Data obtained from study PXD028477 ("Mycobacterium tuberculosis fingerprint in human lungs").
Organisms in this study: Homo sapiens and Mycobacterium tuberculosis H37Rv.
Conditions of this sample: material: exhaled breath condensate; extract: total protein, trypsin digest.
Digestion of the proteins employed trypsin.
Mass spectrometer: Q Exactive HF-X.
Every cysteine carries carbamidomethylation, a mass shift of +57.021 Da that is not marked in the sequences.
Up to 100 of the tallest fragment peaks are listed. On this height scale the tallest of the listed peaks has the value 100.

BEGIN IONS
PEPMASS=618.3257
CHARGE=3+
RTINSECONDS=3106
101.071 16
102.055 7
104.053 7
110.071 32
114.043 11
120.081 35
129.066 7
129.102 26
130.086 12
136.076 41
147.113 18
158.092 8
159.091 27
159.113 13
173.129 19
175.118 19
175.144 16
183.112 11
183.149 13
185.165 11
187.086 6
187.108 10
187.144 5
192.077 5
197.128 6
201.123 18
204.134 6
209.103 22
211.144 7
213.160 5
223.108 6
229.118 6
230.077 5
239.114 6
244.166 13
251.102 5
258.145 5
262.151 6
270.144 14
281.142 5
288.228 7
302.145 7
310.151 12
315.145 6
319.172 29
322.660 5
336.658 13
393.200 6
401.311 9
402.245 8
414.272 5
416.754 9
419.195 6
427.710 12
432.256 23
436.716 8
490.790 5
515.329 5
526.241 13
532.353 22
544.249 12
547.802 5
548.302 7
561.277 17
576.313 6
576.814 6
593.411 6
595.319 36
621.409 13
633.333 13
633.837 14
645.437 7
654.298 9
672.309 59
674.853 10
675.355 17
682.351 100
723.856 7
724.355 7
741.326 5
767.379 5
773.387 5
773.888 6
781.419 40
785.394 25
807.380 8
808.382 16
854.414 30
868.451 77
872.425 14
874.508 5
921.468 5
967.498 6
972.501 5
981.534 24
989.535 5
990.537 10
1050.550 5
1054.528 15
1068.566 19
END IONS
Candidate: AHTSFQISLSVSYIGSR (firm)
PTMs: none
Elemental formula: C82H129N23O26
Precursor error: +4.0 ppm
Bond coverage: 14 of 16
Source protein: Alpha-2-macroglobulin (A2M, Q7SIH1)
Position in protein: 1394-1410
Residues whose order the peaks leave open: A1-H2, S4-F5
Fragment assignments:
Imm-Q	101.071
Imm-H	110.071
Imm-F	120.081
Imm-Y	136.076
y1-NH3	158.092
SV-CO internal	159.113
IS-CO internal	173.129
y1	175.118
IS-H2O internal	183.112
SV internal	187.108
IS internal	201.123
b2	209.103
SY-CO internal	223.108
HT internal	239.114
SY internal	251.102
IGS internal	258.145
y2	262.151
y3-NH3	302.145
b3	310.151
y3	319.172
b6++	336.658
b7++	393.200
b8-H2O++	427.710
y4	432.256
b8++	436.716
b5-H2O	526.241
b5	544.249
y5	595.319
b6-H2O	654.298
b6	672.309
y6	682.351
b7-H2O	767.379
y7	781.419
b7	785.394
b8-H2O	854.414
y8	868.451
b8	872.425
b9-H2O	967.498
y9	981.534
y10-H2O	1050.550
b10-H2O	1054.528
y10	1068.566